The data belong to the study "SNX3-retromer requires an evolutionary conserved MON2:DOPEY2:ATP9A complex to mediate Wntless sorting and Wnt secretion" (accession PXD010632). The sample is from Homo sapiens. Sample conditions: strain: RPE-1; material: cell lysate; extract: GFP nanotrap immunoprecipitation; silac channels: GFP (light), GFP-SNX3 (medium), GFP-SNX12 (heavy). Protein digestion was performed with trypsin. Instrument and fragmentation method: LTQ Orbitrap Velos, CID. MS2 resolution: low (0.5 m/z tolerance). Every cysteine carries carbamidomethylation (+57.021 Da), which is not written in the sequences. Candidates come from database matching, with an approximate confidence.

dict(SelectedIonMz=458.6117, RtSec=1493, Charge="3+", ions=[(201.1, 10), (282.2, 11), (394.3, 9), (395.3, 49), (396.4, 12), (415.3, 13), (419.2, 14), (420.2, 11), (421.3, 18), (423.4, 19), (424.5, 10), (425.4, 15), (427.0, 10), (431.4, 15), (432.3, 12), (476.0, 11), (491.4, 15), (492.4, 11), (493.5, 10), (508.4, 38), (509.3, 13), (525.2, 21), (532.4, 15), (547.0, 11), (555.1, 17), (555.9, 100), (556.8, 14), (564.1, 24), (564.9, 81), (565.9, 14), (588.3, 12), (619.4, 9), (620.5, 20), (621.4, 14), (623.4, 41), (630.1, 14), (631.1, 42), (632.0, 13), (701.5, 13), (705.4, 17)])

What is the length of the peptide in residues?
Number of residues: 11.

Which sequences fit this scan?
LK(+4.03)EEDK(+4.03)DIITR(+6.02), 99%

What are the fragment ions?
ion	m/z
y2	282.2
y3	395.3
y3 M+1	396.4
y4	508.4
y4 M+1	509.3
b9++	547.0
y9-H2O++	555.9
y9++	564.9
b5	619.4
y5	623.4
y10++	631.1

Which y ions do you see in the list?
y2, y3, y4, y5, y9 and y10.

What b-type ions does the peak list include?
b5 and b9.

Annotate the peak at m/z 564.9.
You are looking at y9++ at m/z 564.9, which corresponds to the last 9 residues (EEDKDIITR), charge 2+.

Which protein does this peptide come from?
LisH domain-containing protein ARMC9 (ARMC9, Q7Z3E5), residues 422 to 432.